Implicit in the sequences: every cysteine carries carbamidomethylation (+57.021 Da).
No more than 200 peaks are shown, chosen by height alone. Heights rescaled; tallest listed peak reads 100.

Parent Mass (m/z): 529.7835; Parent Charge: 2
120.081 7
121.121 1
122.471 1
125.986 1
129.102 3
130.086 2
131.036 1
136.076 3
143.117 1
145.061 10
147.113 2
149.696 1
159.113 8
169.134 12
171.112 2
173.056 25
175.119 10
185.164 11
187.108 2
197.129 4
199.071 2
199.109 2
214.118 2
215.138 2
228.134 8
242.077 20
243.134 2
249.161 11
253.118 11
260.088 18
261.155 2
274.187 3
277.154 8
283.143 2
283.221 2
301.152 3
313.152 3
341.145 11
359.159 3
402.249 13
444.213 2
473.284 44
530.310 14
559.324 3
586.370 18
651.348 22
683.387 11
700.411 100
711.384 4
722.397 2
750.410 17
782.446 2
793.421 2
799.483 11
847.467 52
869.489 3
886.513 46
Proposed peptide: (+43.01)-ESVNLAQVR
Confidence: 0.90
Alternative assignments: none in contention
PTMs: carbamylation on the N-terminus
Precursor error: +0.8 ppm
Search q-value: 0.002
Measured neutral mass: 1057.552 Da
Assignments:
- 175.12: y1
- 274.19: y2
- 402.25: y3
- 473.28: y4
- 586.37: y5
- 700.41: y6
- 799.48: y7
- 886.51: y8
- 173.06: b1
- 260.09: b2
- 359.16: b3
- 683.39: y6-NH3
- 869.49: y8-NH3
- 242.08: b2-H2O
- 341.15: b3-H2O
- 145.06: a1
- 159.11: internal SV-CO
- 187.11: internal SV
- 214.12: internal VN
- 228.13: internal NL
- 283.14: internal SVN-H2O
- 301.15: internal SVN

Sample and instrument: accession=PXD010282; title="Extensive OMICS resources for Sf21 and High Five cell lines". Species in the dataset: Spodoptera frugiperda and Trichoplusia ni. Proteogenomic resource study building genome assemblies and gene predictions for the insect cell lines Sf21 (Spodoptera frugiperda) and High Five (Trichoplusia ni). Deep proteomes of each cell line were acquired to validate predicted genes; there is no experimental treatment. Recorded for this sample: strain: High Five; material: cells; extract: tryptic peptides, high pH reversed-phase prefractionated; method: MaxQuant Andromeda peak list, HCD FTMS. Protease used: trypsin. Fragments with a clear isotope pattern were recalculated as singly charged ions.